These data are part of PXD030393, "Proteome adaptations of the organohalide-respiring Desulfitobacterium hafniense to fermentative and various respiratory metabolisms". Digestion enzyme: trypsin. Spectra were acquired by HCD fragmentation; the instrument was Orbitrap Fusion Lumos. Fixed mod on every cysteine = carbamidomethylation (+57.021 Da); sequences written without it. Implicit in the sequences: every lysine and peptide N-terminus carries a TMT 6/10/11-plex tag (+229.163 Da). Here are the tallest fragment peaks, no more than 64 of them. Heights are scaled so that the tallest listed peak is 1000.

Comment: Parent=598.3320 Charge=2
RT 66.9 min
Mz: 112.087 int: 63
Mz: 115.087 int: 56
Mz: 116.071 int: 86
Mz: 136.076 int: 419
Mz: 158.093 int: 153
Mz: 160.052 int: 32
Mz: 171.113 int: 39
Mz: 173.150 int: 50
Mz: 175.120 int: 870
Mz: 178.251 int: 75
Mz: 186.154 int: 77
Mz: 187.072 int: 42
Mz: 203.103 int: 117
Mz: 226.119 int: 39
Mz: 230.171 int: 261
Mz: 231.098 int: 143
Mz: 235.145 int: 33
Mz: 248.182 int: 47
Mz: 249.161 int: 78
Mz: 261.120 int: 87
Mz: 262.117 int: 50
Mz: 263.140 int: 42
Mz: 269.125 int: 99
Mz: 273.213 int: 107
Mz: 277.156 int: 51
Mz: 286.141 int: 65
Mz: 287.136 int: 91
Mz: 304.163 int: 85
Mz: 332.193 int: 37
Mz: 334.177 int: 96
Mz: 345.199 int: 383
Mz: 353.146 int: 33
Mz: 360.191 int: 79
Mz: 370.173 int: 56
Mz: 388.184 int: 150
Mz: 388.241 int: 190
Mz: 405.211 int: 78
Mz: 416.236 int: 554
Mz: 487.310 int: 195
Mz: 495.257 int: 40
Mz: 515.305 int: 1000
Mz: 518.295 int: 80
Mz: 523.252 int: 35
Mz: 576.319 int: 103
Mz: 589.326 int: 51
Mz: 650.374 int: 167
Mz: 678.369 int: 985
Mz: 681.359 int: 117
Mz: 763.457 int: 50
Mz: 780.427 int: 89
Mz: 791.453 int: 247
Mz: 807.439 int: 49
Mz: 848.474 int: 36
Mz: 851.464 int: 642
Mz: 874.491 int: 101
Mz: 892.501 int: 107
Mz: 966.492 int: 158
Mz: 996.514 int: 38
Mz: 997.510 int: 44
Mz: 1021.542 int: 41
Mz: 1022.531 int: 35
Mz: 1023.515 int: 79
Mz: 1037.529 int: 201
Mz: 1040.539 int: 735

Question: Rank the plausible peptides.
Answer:
#1 DAVYITER	confident

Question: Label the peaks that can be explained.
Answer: 112.087 [imm R-17], 136.076 [imm Y], 158.093 [y1-17], 171.113 [internal AV], 175.120 [y1], 203.103 [internal TE-28], 230.171 [cleaved tag], 231.098 [internal TE], 235.145 [internal VY-28], 249.161 [internal YI-28], 263.140 [internal VY], 277.156 [internal YI], 287.136 [y2-17], 304.163 [y2], 334.177 [internal AVY], 345.199 [b1], 388.184 [y3-17], 388.241 [a2], 405.211 [y3], 416.236 [b2], 487.310 [a3], 515.305 [b3], 518.295 [y4], 589.326 [prec-18^2], 650.374 [a4], 678.369 [b4], 681.359 [y5], 763.457 [a5], 780.427 [y6], 791.453 [b5], 851.464 [y7], 874.491 [b6-18], 892.501 [b6], 1021.542 [b7]

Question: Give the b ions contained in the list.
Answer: b1, b2, b3, b4, b5, b6 and b7.

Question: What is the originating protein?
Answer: Nickel-dependent hydrogenase large subunit (Dhaf_3270, B8G2D8), residues 52 to 59.

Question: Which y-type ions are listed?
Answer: y1, y2, y3, y4, y5, y6 and y7.